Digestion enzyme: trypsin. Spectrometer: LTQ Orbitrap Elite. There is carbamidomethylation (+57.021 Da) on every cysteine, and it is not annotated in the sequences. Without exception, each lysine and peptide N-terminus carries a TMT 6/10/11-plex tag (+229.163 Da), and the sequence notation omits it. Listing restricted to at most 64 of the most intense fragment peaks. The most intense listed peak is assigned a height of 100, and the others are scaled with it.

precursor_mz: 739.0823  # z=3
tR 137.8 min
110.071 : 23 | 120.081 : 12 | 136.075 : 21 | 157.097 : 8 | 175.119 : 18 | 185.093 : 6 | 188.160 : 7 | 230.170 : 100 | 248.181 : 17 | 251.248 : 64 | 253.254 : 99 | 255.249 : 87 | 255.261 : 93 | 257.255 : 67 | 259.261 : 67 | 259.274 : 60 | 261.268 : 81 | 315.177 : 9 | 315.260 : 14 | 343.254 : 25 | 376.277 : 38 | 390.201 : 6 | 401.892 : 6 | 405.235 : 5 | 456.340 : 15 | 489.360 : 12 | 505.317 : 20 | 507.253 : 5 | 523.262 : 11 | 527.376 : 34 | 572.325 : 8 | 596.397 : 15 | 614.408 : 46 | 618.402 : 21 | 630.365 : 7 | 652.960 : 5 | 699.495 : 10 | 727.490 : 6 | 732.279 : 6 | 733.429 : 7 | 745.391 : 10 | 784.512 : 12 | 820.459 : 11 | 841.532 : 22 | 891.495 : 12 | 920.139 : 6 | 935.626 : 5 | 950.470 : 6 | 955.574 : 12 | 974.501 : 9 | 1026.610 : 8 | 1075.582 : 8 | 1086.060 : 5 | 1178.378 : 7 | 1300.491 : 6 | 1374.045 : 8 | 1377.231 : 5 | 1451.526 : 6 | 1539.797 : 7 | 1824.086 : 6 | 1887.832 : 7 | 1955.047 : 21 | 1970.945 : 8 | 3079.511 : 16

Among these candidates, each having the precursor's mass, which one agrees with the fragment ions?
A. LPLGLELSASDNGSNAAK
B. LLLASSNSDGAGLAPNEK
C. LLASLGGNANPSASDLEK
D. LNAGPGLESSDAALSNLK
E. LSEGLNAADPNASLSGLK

LLASLGGNANPSASDLEK, choice C.

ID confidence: 99%
Identified fragments: 230.170 [intact tag], 315.260 [a1], 343.254 [b1], 376.277 [y1], 456.340 [b2], 505.317 [y2], 527.376 [b3], 596.397 [b4-18], 614.408 [b4], 618.402 [y3], 699.495 [a5], 727.490 [b5], 733.429 [y4], 784.512 [b6], 820.459 [y5], 841.532 [b7], 891.495 [y6], 955.574 [b8], 1026.610 [b9], 1075.582 [y8]